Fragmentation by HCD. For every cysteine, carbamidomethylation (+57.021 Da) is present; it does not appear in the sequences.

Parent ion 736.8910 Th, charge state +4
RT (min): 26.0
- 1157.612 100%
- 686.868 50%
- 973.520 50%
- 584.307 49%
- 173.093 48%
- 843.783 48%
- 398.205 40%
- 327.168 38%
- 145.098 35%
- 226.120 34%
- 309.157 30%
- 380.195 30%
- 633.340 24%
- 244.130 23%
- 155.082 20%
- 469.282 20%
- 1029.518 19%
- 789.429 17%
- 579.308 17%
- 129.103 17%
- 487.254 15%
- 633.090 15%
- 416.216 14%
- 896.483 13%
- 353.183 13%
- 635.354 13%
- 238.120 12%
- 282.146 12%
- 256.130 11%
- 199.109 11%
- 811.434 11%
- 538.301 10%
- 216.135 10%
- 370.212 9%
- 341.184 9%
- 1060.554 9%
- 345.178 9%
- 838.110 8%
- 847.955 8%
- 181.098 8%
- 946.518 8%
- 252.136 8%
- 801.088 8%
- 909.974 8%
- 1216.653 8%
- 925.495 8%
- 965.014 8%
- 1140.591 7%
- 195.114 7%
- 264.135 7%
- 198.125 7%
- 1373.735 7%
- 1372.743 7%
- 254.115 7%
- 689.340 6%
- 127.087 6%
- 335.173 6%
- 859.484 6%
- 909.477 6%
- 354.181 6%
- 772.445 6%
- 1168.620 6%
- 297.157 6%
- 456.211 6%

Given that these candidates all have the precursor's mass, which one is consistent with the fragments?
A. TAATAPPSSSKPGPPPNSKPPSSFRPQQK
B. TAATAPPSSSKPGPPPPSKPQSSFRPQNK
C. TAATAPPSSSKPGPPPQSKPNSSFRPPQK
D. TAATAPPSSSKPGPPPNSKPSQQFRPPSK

Final answer: C, TAATAPPSSSKPGPPPQSKPNSSFRPPQK. Matched b and y ion counts: 10 for A, 12 for B, 19 for C and 11 for D.

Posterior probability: 99%
What each peak is:
* 129.103 = y1-H2O
* 145.098 = a2
* 155.082 = b2-H2O
* 173.093 = b2
* 195.114 = internal PP
* 216.135 = a3
* 226.120 = b3-H2O
* 244.130 = b3
* 252.136 = internal PGP
* 264.135 = internal PPS-H2O
* 282.146 = internal PPS
* 327.168 = b4-H2O
* 341.184 = internal ATAP
* 345.178 = b4
* 353.183 = internal APPS
* 370.212 = internal SKPG
* 398.205 = b5-H2O
* 416.216 = b5
* 456.211 = internal PPSSS
* 469.282 = y4
* 487.254 = internal PSSSK
* 538.301 = internal PPQSK
* 579.308 = y10++
* 584.307 = internal PPSSSK
* 635.354 = internal PPPQSK
* 686.868 = y12++
* 689.340 = internal PNSSFR
* 772.445 = y6
* 811.434 = y23+++
* 843.783 = y24+++
* 847.955 = y15++
* 859.484 = y7
* 896.483 = y16++
* 946.518 = y8
* 965.014 = y18-NH3++
* 973.520 = y18++
* 1060.554 = y9
* 1140.591 = y10-NH3
* 1157.612 = y10
* 1216.653 = y23++
* 1372.743 = y12
* 1373.735 = y12 M+1